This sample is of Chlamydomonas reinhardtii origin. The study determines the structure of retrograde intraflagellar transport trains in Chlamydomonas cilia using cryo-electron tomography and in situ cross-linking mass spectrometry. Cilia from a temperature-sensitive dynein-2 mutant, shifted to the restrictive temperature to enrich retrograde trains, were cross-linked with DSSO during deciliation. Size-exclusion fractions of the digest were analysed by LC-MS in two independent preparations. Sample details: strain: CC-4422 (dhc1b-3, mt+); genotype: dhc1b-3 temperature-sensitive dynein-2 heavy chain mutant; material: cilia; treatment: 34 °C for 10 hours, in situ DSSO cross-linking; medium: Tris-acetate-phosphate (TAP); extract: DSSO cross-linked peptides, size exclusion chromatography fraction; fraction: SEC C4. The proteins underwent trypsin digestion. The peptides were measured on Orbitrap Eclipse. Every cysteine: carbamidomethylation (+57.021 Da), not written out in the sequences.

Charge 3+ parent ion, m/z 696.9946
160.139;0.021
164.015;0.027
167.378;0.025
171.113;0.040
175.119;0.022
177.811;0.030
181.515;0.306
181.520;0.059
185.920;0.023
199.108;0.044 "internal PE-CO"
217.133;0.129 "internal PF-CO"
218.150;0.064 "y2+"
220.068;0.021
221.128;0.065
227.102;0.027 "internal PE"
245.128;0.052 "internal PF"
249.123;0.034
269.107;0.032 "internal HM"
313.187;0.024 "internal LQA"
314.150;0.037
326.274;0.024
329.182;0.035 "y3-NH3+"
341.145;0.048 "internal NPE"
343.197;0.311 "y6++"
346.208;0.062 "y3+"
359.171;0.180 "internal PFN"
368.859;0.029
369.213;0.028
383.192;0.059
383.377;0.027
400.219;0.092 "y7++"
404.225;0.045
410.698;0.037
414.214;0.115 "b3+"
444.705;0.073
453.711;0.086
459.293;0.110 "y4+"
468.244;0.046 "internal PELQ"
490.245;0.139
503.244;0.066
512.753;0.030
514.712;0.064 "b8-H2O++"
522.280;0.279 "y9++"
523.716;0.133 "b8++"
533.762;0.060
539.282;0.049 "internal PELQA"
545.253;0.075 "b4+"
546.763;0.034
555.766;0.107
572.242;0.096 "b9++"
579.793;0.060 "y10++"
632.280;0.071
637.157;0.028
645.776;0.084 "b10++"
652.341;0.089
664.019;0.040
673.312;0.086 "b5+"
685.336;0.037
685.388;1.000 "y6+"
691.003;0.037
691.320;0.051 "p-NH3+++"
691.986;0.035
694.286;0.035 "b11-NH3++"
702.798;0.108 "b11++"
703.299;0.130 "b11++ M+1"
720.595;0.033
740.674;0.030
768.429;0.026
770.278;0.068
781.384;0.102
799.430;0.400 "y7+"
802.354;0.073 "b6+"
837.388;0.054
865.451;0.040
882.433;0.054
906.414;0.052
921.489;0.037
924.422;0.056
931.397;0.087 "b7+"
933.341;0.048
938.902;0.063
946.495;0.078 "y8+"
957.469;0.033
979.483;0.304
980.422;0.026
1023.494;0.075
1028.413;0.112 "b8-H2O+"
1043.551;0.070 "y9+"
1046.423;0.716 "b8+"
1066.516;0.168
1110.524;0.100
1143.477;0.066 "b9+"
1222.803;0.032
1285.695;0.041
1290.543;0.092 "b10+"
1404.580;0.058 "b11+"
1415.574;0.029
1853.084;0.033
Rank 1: LYHMQEEDPFNPELQAK
Confidence: 0.99
Modifications: none | Molecular formula: C93H137N23O30S | Theoretical neutral mass: 2087.9622 Da | Bond coverage: 12 of 16 | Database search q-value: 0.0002 | Protein match: Uncharacterized protein (CHLRE_10g447300v5, A8HZC5) | Organism: Chlamydomonas reinhardtii | Neutral mass: 2087.962 Da | Order not fixed by the main ion series: L1-H3, P12-E13, A16-K17